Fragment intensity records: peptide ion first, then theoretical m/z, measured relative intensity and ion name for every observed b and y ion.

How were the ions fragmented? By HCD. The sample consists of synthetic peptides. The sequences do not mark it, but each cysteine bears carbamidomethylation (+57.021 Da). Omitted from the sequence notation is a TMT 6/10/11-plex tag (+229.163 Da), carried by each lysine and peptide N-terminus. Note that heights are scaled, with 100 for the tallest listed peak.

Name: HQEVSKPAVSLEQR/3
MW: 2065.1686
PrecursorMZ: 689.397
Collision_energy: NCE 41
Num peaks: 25
175.12 100 y1
248.15 5 b2++
303.18 82 y2
312.67 11 b3++
362.20 7 b4++
367.23 59 b1
495.29 33 b2
545.30 8 y4
584.35 39 b6++
624.33 40 b3
628.88 11 y9++
668.39 23 b8++
672.40 10 y10++
717.93 17 b9++
721.93 11 y11++
723.40 21 b4
731.40 10 y6
761.44 23 b10++
786.45 16 y12++
802.44 14 y7
810.43 16 b5
850.48 20 y13++
899.49 83 y8
1343.78 9 y10
1699.95 6 y13

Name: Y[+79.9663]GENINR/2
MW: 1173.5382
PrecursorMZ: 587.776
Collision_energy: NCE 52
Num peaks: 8
175.12 100 y1
289.16 21 y2
402.25 9 y3
473.20 34 b1
516.29 6 y4
530.22 24 b2
659.26 29 b3
773.31 37 b4

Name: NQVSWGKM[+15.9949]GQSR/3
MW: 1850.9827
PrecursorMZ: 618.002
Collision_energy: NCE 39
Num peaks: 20
175.12 71 y1
262.15 14 y2
344.21 59 b1
390.21 7 y3
447.23 39 y4
472.27 100 b2
504.78 5 y7++
571.34 64 b3
594.27 2 y5
629.87 51 b7++
641.33 8 y9++
658.37 58 b4
690.87 2 y10++
703.39 5 b8++
731.90 5 b9++
754.90 3 y11++
795.93 3 b10++
839.44 10 b11++
844.45 7 b5
901.47 8 b6

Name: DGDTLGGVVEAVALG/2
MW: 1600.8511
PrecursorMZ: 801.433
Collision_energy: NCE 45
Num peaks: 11
189.12 2 y2
345.20 3 b1
517.25 18 b3
618.29 19 b4
731.38 13 b5
788.40 16 b6
845.42 100 b7
944.49 48 b8
1043.56 5 b9
1172.60 4 b10
1243.64 1 b11

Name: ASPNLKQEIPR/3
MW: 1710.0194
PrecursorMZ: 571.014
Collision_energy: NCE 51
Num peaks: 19
175.12 69 y1
193.13 1 y3++
272.17 64 y2
301.21 64 b1
385.26 27 y3
388.24 100 b2
485.29 2 b3
500.31 1 y6++
514.30 11 y4
535.34 25 b6++
599.34 63 b4
642.36 11 y5
662.40 2 y9++
663.89 3 b8++
712.42 20 b5
999.61 3 y6
1112.70 1 y7
1226.74 1 y8
1323.79 1 y9

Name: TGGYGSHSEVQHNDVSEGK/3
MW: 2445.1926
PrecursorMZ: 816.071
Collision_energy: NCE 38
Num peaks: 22
376.28 27 y1
433.30 62 y2
445.22 12 b7++
488.74 48 b8++
553.26 100 b9++
557.79 50 y8++
562.34 18 y3
602.79 48 b10++
649.37 73 y4
665.35 15 b5
666.82 35 b11++
735.35 22 b12++
748.44 58 y5
752.38 40 b6
792.37 18 b13++
849.89 32 b14++
863.47 43 y6
889.44 22 b7
977.51 70 y7
1105.51 15 b9
1114.57 30 y8
1332.64 27 b11

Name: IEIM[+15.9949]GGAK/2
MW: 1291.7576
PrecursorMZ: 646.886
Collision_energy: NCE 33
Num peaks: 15
343.25 94 b1
354.70 2 y5++
376.28 38 y1
447.31 11 y2
472.30 100 b2
504.33 15 y3
561.36 64 y4
585.38 59 b3
708.39 19 y5
732.42 16 b4
789.44 2 b5
821.48 14 y6
846.46 2 b6
917.50 6 b7
950.52 20 y7

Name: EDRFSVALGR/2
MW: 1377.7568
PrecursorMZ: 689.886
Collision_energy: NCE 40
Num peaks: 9
175.12 100 y1
453.27 17 y8++
474.24 8 b2
510.78 8 y9++
517.78 4 b7++
602.36 4 y6
602.83 4 b9++
749.43 12 y7
1204.65 12 b9

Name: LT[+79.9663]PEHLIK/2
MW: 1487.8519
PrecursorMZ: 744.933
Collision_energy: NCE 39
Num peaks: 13
343.25 56 b1
370.26 10 y4++
376.28 100 y1
444.21 3 b5++
483.30 7 y6++
489.36 68 y2
524.27 12 b2
602.44 41 y3
739.50 40 y4
750.36 3 b4
868.55 6 y5
887.42 2 b5
965.60 74 y6